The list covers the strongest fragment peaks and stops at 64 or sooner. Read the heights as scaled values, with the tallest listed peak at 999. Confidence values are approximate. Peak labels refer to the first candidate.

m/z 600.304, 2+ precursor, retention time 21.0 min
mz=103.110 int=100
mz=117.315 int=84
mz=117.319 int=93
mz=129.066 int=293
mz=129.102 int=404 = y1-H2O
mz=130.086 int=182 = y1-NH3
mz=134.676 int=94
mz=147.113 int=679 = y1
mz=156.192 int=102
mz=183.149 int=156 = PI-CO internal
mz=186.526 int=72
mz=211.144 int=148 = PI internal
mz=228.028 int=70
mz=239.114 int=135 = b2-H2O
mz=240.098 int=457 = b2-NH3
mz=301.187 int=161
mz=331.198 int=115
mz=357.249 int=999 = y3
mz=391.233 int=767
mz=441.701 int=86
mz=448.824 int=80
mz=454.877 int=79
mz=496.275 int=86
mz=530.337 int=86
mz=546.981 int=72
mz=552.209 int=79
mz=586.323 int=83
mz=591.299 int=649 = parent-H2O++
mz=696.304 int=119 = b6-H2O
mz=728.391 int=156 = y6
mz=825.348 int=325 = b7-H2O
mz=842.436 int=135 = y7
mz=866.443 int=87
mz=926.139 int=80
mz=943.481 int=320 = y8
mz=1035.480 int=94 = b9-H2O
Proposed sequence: QQTNNQEPIK (99%)
Elemental formula: C49H82N16O19
Cleavages seen: 5 of 9
Species: Homo sapiens
Order taken from the database: N5-E7, P8-I9

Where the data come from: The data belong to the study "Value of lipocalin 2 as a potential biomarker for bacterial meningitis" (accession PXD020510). Source organism: Homo sapiens. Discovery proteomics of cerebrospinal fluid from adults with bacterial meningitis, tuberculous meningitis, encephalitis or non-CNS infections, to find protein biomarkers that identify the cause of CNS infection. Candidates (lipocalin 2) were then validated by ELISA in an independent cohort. Experimental condition: material: cerebrospinal fluid. Digestion was done with trypsin. MS instrument: Q Exactive HF.